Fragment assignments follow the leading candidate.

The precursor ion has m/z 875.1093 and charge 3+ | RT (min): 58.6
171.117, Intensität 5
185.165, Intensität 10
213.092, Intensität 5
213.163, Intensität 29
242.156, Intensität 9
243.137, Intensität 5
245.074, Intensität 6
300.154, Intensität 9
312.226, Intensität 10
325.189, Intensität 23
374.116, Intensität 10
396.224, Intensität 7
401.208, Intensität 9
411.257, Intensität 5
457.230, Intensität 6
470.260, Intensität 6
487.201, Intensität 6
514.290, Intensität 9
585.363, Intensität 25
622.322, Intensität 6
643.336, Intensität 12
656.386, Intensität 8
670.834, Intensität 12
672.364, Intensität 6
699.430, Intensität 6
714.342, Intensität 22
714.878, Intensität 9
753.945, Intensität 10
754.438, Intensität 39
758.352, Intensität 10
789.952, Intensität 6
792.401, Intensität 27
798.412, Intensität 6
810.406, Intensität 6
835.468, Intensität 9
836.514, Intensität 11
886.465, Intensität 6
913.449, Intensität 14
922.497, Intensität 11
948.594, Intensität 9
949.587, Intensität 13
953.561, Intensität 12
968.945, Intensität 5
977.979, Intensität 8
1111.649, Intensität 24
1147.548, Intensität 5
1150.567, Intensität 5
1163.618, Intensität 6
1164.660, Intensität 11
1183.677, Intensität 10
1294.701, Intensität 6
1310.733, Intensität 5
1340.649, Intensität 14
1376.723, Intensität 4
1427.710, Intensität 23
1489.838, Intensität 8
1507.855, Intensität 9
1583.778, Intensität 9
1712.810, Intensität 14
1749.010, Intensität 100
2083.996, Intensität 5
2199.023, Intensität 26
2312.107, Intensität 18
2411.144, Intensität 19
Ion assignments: a2+ (185.165) | b2+ (213.163) | int(EL) (243.137) | int(DE) (245.074) | int(LEG) (300.154) | b3+ (312.226) | int(DEE) (374.116) | y3+ (401.208) | int(VLDE) (457.230) | int(LDEE) (487.201) | y4+ (514.290) | y10++ (622.322) | y5+ (643.336) | y11++ (670.834) | y12++ (714.342) | y6+ (758.352) | y14++ (792.401) | b7+ (798.412) | y7+ (886.465) | y16++ (913.449) | y17-H2O++ (968.945) | y17++ (977.979) | y20-H2O++ (1147.548) | y11+ (1340.649) | y12+ (1427.710) | y14+ (1583.778) | y15+ (1712.810) | y18+ (2083.996) | y19+ (2199.023) | y20+ (2312.107) | y21+ (2411.144)
Candidates: {"LVVLDEELEGVSPDELKDELPER": "very high"}
Mods: none
Chemical formula: C114H187N27O43
Share of listed intensity explained: 46%
Bond coverage: 16 of 22
Measured neutral mass: 2622.306 Da
Order not shown by the fragments: L1-V2, G10-V11, D14-L16, P21-R23

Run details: The proteins had been digested by trypsin.